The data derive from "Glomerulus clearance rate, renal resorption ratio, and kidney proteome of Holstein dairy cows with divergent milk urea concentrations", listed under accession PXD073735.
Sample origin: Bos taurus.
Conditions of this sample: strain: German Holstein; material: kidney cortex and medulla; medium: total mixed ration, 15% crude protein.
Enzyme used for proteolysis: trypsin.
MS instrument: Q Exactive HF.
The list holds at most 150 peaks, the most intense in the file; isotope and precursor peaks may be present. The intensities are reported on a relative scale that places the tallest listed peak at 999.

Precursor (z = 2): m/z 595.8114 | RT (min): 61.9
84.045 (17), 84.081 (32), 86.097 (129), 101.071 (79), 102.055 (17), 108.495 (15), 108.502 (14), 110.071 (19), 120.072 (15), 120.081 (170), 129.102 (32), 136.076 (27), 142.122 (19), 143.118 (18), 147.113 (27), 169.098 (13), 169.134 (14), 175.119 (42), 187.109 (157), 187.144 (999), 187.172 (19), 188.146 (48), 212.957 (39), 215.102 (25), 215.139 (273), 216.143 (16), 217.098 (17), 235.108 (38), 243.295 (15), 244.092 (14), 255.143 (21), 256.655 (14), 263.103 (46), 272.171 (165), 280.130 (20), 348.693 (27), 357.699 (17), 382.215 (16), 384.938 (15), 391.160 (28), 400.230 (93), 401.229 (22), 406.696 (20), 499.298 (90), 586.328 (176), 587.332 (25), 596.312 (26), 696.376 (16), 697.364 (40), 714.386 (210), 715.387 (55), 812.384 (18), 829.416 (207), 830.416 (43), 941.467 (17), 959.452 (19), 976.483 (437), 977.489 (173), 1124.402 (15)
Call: TIFDQSVQPR (near certain)
Modifications: none
Elemental formula: C52H83N15O17
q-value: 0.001
Precursor neutral mass: 1189.608 Da
Residues whose order the peaks leave open: T1-I2
Interpreted peaks:
84.045 imm Q-NH3
86.097 imm L/I
101.071 imm Q
120.081 imm F
169.098 int(SV-H2O)
175.119 y1
187.109 int(SV)
187.144 a2
188.146 a2 13C
215.139 b2
216.143 b2 13C
235.108 int(FD-CO)
244.092 int(DQ)
255.143 y2-NH3
263.103 int(FD)
272.171 y2
348.693 y6-H2O 2+
357.699 y6 2+
391.160 int(FDQ)
400.230 y3
406.696 y7-NH3 2+
499.298 y4
586.328 y5
587.332 y5 13C
696.376 y6-H2O
697.364 y6-NH3
714.386 y6
715.387 y6 13C
812.384 y7-NH3
829.416 y7
830.416 y7 13C
959.452 y8-NH3
976.483 y8
977.489 y8 13C